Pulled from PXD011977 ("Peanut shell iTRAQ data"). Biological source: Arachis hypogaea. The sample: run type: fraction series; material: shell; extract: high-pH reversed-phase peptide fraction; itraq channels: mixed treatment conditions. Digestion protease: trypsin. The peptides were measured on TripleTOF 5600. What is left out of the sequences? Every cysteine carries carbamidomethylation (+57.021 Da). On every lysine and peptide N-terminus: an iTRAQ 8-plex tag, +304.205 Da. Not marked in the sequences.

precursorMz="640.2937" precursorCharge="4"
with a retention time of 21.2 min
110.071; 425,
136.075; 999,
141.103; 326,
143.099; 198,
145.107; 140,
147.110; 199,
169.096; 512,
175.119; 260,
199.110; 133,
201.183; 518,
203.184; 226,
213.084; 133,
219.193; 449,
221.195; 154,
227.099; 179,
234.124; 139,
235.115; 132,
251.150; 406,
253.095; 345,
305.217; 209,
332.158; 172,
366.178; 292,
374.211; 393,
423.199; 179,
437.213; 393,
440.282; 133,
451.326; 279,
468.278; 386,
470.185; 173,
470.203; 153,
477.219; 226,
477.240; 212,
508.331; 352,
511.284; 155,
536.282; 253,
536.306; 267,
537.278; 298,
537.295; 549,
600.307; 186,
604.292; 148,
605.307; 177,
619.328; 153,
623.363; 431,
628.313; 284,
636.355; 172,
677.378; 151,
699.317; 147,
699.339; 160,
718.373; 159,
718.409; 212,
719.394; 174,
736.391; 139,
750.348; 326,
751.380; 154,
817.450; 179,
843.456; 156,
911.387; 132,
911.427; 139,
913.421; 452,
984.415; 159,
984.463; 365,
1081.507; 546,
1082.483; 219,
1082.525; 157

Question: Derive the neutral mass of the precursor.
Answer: 2557.146 Da, from (m/z − 1.00728) × 4.

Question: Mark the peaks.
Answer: y_1 = 451.33 | y_2 = 508.33 | y_3 = 623.36 | y_5 = 843.46 | b_1 = 468.28 | b_2 = 628.31 | b_3 = 699.34 | b_5 = 911.43 | a_1 = 440.28 | a_2 = 600.31 | imm(Y) = 136.08

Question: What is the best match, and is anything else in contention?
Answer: YCAPDPEQDFSTGYDGK (99%)

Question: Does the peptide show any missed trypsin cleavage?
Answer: Zero missed sites.

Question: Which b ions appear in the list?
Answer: b1, b2, b3 and b5.